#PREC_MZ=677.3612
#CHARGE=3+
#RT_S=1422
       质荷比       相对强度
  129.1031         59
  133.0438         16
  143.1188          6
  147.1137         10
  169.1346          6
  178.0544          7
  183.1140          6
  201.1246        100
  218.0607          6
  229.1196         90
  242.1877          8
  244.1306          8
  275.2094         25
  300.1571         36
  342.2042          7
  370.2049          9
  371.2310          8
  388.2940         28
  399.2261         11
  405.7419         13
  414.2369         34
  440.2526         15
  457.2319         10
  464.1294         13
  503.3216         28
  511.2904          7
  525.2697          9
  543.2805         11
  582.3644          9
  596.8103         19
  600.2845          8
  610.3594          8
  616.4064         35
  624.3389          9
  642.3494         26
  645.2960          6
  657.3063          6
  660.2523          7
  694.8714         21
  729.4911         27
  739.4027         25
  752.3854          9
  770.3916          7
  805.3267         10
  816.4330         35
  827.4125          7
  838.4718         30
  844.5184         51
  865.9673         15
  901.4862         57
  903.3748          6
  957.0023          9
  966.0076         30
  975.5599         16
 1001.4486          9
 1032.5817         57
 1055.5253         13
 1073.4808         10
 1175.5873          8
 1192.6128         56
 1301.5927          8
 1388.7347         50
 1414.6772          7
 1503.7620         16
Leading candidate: VEAVKDPVC(cam)GMDIIDIKK
ID confidence: secure, 99%
PTMs: carbamidomethylation on C9
Molecular formula: C88H152N22O28S2
Calculated mass: 2029.0588 Da
Precursor mass error: +1.5 ppm
Bond coverage: 17 of 17
Protein: Exported protein (KsCSTR_31820, A0A6G7GSY7)
Residues the ladder does not order: none
What each peak is: 201.1246: a2, 229.1196: b2, 129.1031: y1-H2O, 901.4862: y16++, 1032.5817: y9, 1192.6128: y10, 844.5184: y7, 1388.7347: y12, 300.1571: b3, 616.4064: y5, 816.4330: y14++, 414.2369: int AVKD, 838.4718: b8, 966.0076: y17++, 388.2940: y3, 503.3216: y4, 729.4911: y6, 642.3494: b6, 275.2094: y2, 739.4027: b7, 694.8714: y12++, 596.8103: y10++, 133.0438: imm. C(cam), 975.5599: y8, 1503.7620: y13, 865.9673: y15++, 440.2526: int VKDP, 464.1294: int C(cam)GMD, 1055.5253: b10, 399.2261: b4, 147.1137: y1, 457.2319: int DIID, 957.0023: y17-H2O++, 624.3389: b6-H2O, 370.2049: b7++, 752.3854: y13++, 371.2310: a4, 1175.5873: y10-NH3, 242.1877: int IK, 244.1306: int KD, 1301.5927: b12, 660.2523: int PVC(cam)GMD, 342.2042: int DII, 1414.6772: b13, 218.0607: int C(cam)G

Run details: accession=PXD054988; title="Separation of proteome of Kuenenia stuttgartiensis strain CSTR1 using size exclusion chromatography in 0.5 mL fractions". The sample under study is from Candidatus Kuenenia stuttgartensis. Recorded for this sample: run type: fraction series; strain: CSTR1; material: cell extract; extract: size exclusion fraction F18 (0.5 mL); fraction: F18. Proteolytic enzyme: trypsin. Instrument: Orbitrap Fusion, HCD.